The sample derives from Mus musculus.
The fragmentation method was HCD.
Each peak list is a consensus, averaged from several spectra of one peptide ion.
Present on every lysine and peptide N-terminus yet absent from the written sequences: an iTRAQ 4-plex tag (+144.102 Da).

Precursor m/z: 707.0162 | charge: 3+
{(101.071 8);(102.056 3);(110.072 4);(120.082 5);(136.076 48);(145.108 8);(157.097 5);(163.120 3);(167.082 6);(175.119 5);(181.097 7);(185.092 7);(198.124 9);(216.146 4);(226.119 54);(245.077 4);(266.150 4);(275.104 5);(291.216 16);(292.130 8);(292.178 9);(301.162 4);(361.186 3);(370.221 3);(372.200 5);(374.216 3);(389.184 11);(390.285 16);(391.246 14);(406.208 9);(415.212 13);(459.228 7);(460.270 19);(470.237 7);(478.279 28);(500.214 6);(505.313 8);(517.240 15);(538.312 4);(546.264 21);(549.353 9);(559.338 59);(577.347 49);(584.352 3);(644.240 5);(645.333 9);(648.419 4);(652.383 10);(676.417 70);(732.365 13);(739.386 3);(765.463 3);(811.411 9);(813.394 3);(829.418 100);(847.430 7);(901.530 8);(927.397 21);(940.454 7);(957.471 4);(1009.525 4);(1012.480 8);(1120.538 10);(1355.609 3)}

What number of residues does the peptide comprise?
Length: 18 residues.

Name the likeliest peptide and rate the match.
* FVSVVPQYQPSVSSAGS[Phospho]R (confidence 90%)
* FVSVVPQYQPSVSS[Phospho]AGSR (confidence 5%)

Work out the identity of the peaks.
175.119 (y1); 644.240 (y6); 927.397 (y9); 292.178 (b1); 391.246 (b2); 478.279 (b3); 577.347 (b4); 676.417 (b5); 901.530 (b7); 301.162 (y3-H3PO4); 372.200 (y4-H3PO4); 459.228 (y5-H3PO4); 546.264 (y6-H3PO4); 645.333 (y7-H3PO4); 732.365 (y8-H3PO4); 829.418 (y9-H3PO4); 415.212 (y9-H3PO4++); 957.471 (y10-H3PO4); 1120.538 (y11-H3PO4); 460.270 (b3-H2O); 559.338 (b4-H2O); 549.353 (a4); 648.419 (a5); 157.097 (internal-PS-CO); 167.082 (internal-PS-H2O); 185.092 (internal-PS); 198.124 (internal-PQ-CO); 226.119 (internal-PQ); 292.130 (internal-QY); 389.184 (internal-PQY); 517.240 (internal-PQYQ); 101.071 (immonium Q); 120.082 (immonium F); 136.076 (immonium Y); 145.108 (cleaved tag)

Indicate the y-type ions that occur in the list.
y1, y6 and y9.

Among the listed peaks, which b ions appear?
b1, b2, b3, b4, b5 and b7.